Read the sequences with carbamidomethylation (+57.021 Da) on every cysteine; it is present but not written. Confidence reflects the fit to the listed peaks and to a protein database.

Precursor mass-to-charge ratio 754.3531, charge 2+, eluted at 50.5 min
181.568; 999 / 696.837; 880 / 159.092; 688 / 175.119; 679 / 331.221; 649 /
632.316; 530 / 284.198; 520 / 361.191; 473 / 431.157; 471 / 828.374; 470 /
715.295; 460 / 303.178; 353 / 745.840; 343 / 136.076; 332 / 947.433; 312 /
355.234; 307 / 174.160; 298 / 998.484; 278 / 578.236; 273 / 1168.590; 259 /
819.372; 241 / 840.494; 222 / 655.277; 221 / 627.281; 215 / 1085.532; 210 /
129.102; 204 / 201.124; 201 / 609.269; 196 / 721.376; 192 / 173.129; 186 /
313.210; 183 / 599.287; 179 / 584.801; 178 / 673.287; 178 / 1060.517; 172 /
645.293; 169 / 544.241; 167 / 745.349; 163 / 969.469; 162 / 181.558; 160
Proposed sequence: DEWLQDQFDRR
Confidence: 99%
Elemental formula: C65H94N20O22; Intensity explained: 48%; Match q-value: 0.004; Taxon: Saccharomyces cerevisiae; Neutral mass: 1506.692 Da; Residues whose order the peaks leave open: Q5-D6, Q7-D9
Fragment assignments: imm. W at 159.092, y1 at 175.119, y2-H2O at 313.210, y2 at 331.221, y5^2 at 361.191, b3 at 431.157, b4 at 544.241, y9^2 at 632.316, b5-NH3 at 655.277, y10^2 at 696.837, y5 at 721.376, precursor-H2O^2 at 745.349, precursor-NH3^2 at 745.840, y6-NH3 at 819.372, y7-NH3 at 947.433, y8-NH3 at 1060.517

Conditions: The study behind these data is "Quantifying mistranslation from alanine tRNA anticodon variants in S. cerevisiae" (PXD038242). The origin of the sample is Saccharomyces cerevisiae. Conditions of this sample: material: cells; medium: medium lacking leucine and uracil. Proteolysis: trypsin. Fragmentation was carried out by HCD, with Orbitrap Eclipse as the instrument.